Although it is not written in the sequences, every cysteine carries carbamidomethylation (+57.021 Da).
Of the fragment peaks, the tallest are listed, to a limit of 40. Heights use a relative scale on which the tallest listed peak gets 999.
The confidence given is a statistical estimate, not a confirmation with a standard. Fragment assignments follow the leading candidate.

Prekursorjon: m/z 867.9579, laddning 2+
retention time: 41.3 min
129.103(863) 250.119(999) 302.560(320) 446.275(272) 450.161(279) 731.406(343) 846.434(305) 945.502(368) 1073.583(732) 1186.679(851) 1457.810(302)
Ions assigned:
y1-H2O 129.103
a2 250.119
y4 446.275
b4 450.161
y7 731.406
y8 846.434
y9 945.502
y10 1073.583
y11 1186.679
y14 1457.810
Candidates:
#1 NYDGVLKVDGEVGNKK, 99%
Chemical formula: C75H123N21O26 | Calculated mass: 1733.8948 Da | Neutral mass: 1733.901 Da

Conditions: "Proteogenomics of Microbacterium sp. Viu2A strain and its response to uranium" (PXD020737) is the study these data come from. Sample source (organism): Microbacterium sp. Sample conditions: strain: Viu2A. The proteins had been digested by trypsin. Mass spectrometer: Q Exactive HF.